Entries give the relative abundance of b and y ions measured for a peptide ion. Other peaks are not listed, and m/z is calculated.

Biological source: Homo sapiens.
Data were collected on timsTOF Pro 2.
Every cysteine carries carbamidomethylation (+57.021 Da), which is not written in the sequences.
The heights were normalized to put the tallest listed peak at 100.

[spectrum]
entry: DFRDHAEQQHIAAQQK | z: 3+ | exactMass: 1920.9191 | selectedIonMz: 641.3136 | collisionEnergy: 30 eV
Peak,MZ,Int. [%],Annotation
1,534.231,94,b4
2,632.776,81,b10 2+
3,671.290,74,b5
4,689.318,46,b11 2+
5,871.369,52,b7
6,888.414,100,b15 2+
7,1127.486,39,b9

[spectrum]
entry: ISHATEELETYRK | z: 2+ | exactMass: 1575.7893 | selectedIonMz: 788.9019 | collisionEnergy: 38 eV
Peak,MZ,Int. [%],Annotation
1,338.182,98,b3
2,409.219,54,b4
3,510.267,85,b5
4,567.325,70,y4
5,768.352,51,b7
6,881.436,100,b8
7,938.494,73,y7
8,1010.479,32,b9
9,1067.537,20,y8
10,1168.584,31,y9
11,1239.622,61,y10

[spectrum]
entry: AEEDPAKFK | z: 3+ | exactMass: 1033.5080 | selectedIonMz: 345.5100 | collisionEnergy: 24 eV
Peak,MZ,Int. [%],Annotation
1,294.181,54,y2
2,295.687,100,y5 2+
3,422.276,66,y3
4,482.243,83,y8 2+
5,493.313,63,y4
6,590.366,63,y5
7,705.393,42,y6

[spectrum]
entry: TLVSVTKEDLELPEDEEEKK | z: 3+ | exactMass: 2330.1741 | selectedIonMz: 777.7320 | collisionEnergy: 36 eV
Peak,MZ,Int. [%],Annotation
1,215.139,62,b2
2,314.207,4,b3
3,401.239,47,b4
4,500.308,35,b5
5,502.233,100,y8 2+
6,558.775,67,y9 2+
7,601.356,23,b6
8,608.327,62,b11 2+
9,662.336,28,y5
10,777.362,82,y6
11,777.917,25,b14 2+
12,835.430,56,b15 2+
13,858.493,17,b8
14,865.920,21,y14 2+
15,906.405,51,y7
16,916.444,28,y15 2+
17,1003.458,26,y8
18,1009.494,45,y17 2+
19,1059.028,42,y18 2+
20,1116.542,22,y9
21,1215.647,20,b11
22,1328.731,30,b12

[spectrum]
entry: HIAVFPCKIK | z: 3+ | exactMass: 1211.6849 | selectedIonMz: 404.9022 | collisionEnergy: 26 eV
Peak,MZ,Int. [%],Annotation
1,251.150,36,b2
2,322.187,100,b3
3,323.191,29,y5 2+
4,388.292,61,y3
5,396.725,37,y6 2+
6,421.256,51,b4
7,477.255,35,b8 2+
8,481.778,37,y8 2+
9,548.323,41,y4
10,568.324,30,b5
11,645.375,83,y5
12,792.444,25,y6
13,825.408,20,b7

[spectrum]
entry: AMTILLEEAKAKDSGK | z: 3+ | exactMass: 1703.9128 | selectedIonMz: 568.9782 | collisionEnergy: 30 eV
Peak,MZ,Int. [%],Annotation
1,304.133,27,b3
2,402.732,43,y8 2+
3,406.193,27,y4
4,417.217,16,b4
5,467.254,40,y9 2+
6,531.775,34,y10 2+
7,534.288,34,y5
8,586.323,38,b11 2+
9,588.317,100,y11 2+
10,605.325,17,y6
11,644.859,50,y12 2+
12,701.401,99,y13 2+
13,733.420,30,y7
14,751.925,80,y14 2+
15,804.457,21,y8
16,817.445,37,y15 2+
17,901.470,10,b8
18,933.500,30,y9
19,1062.543,19,y10
20,1175.627,61,y11

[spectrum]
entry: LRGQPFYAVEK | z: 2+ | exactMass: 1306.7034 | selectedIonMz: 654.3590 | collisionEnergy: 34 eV
Peak,MZ,Int. [%],Annotation
1,276.155,82,y2
2,455.272,75,b4
3,552.325,94,b5
4,699.394,51,b6
5,862.457,29,b7
6,933.494,90,b8
7,1032.562,61,b9
8,1161.605,100,b10

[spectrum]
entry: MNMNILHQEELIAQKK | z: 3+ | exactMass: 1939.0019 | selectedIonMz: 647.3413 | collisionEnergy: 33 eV
Peak,MZ,Int. [%],Annotation
1,246.091,37,b2
2,350.739,18,y6 2+
3,377.131,25,b3
4,474.303,26,y4
5,479.782,66,y8 2+
6,491.174,44,b4
7,587.388,22,y5
8,612.341,53,y10 2+
9,668.883,51,y11 2+
10,700.472,62,y6
11,725.425,47,y12 2+
12,733.860,40,b12 2+
13,782.446,60,y13 2+
14,829.514,16,y7
15,833.408,23,b14 2+
16,847.967,40,y14 2+
17,897.456,35,b15 2+
18,904.988,100,y15 2+
19,1086.615,13,y9
20,1223.674,8,y10
21,1240.545,22,b10
22,1353.629,15,b11

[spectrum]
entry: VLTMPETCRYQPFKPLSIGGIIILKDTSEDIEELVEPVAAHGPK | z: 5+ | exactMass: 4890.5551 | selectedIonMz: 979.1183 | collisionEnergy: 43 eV
Peak,MZ,Int. [%],Annotation
1,301.187,19,y3
2,314.207,9,b3
3,388.724,60,y8 2+
4,438.246,17,y4
5,445.248,16,b4
6,453.246,55,y9 2+
7,509.283,28,y5
8,542.301,16,b5
9,559.322,21,y11 2+
10,580.320,21,y6
11,623.843,24,y12 2+
12,671.343,13,b6
13,679.389,20,y7
14,688.364,21,y13 2+
15,744.906,21,y14 2+
16,776.441,100,y8
17,905.484,48,y9
18,1004.552,24,y10
19,1081.560,21,b18 2+
20,1082.542,16,y20 2+
21,1117.636,9,y11
22,1138.582,11,b20 2+
23,1139.084,12,y21 2+
24,1195.124,15,b21 2+
25,1195.626,16,y22 2+
26,1246.679,7,y12
27,1251.666,15,b22 2+
28,1252.168,11,y23 2+
29,1308.208,14,b23 2+
30,1308.710,13,y24 2+
31,1365.732,26,y26 2+
32,1375.722,8,y13
33,1379.645,11,b11
34,1422.274,11,y27 2+
35,1536.835,13,b27 2+

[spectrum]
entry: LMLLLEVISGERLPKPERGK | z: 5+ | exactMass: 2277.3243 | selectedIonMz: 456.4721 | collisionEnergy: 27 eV
Peak,MZ,Int. [%],Annotation
1,180.621,6,y3 2+
2,358.216,100,b3
3,360.235,51,y3
4,586.331,30,y5
5,633.867,57,y11 2+
6,677.383,59,y12 2+
7,677.892,68,b12 2+
8,714.426,84,y6
9,733.926,53,y13 2+
10,734.434,52,b13 2+
11,811.478,59,y7
12,847.981,99,y15 2+

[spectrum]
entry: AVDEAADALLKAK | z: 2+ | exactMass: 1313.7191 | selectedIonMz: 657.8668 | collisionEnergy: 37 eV
Peak,MZ,Int. [%],Annotation
1,218.150,39,y2
2,286.140,87,b3
3,346.245,43,y3
4,415.182,59,b4
5,459.329,50,y4
6,486.219,29,b5
7,557.257,32,b6
8,572.413,58,y5
9,643.450,33,y6
10,672.284,18,b7
11,743.321,57,b8
12,758.477,36,y7
13,829.514,39,y8
14,856.405,53,b9
15,900.551,37,y9
16,1029.594,78,y10
17,1144.621,100,y11
18,1168.621,30,b12
19,1243.689,21,y12

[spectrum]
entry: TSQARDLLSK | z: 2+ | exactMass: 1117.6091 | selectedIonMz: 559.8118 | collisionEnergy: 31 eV
Peak,MZ,Int. [%],Annotation
1,234.145,54,y2
2,347.229,36,y3
3,388.183,46,b4
4,460.313,69,y4
5,544.284,20,b5
6,575.340,35,y5
7,659.311,100,b6
8,731.441,86,y6
9,772.395,9,b7
10,802.478,4,y7
11,885.479,27,b8
12,930.537,18,y8
13,972.511,21,b9
14,1017.569,53,y9

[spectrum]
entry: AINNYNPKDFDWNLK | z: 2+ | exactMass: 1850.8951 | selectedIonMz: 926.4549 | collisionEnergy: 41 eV
Peak,MZ,Int. [%],Annotation
1,675.346,99,y5
2,822.414,43,y6
3,1030.495,57,b9
4,1162.589,92,y9
5,1292.591,46,b11
6,1439.695,100,y11